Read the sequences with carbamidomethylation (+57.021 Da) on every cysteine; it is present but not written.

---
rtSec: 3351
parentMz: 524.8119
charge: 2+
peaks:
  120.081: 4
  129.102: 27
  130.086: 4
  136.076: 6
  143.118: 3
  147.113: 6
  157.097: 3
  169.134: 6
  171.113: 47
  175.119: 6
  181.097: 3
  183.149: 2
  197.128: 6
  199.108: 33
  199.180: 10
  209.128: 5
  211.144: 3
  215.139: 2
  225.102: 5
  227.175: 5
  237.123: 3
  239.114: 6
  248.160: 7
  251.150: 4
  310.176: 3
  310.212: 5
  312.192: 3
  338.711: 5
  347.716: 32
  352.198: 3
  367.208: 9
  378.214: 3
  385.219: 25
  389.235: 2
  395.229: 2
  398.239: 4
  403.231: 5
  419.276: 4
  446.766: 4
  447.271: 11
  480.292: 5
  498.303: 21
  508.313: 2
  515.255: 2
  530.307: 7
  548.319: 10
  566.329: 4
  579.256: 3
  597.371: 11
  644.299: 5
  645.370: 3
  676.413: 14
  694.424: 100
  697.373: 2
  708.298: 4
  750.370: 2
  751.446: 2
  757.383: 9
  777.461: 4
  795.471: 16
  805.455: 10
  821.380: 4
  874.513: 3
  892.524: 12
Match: (+43.01)-IPTPVIHTK [secure, 99%]
Chemical formula: C48H81N13O13
Theoretical neutral mass: 1047.6077 Da
Precursor error: +1.5 ppm
Backbone bonds with an ion: 8 of 8
From protein: Creatine kinase U-type, mitochondrial (CKMT1A, P12532)
Protein positions: 408-416
Protein's organism: Homo sapiens
Order taken from the database: none
Ion assignments:
ion	m/z
y1	147.11
y2	248.16
y3	385.22
y4	498.30
y5	597.37
y6	694.42
y6 2+	347.72
y7	795.47
y7 2+	398.24
y8	892.52
y8 2+	446.77
b1	157.10
y1-NH3	130.09
y3-H2O	367.21
y4-H2O	480.29
y6-H2O	676.41
y6-H2O 2+	338.71
y7-H2O	777.46
y7-H2O 2+	389.24
y8-H2O	874.51
a1	129.10
internal-PV-CO	169.13
internal-PT-CO	171.11
internal-PT-H2O	181.10
internal-PV	197.13
internal-PT	199.11
internal-HT	239.11
internal-IH	251.15
internal-PVI	310.21
internal-IHT	352.20
internal-PTPV	395.23
internal-PVIH	447.27
internal-PTPVI	508.31
internal-PVIHT	548.32
internal-PTPVIH	645.37

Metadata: The sample was obtained from Homo sapiens. Recorded for this sample: clinical group: histologically normal; time: fetal; material: brain; extract: basic reversed-phase peptide fractionation; method: basic reversed-phase fractionation, LTQ Orbitrap Elite; fraction: 23. The protein sample was treated with trypsin for digestion. Fragmentation = HCD.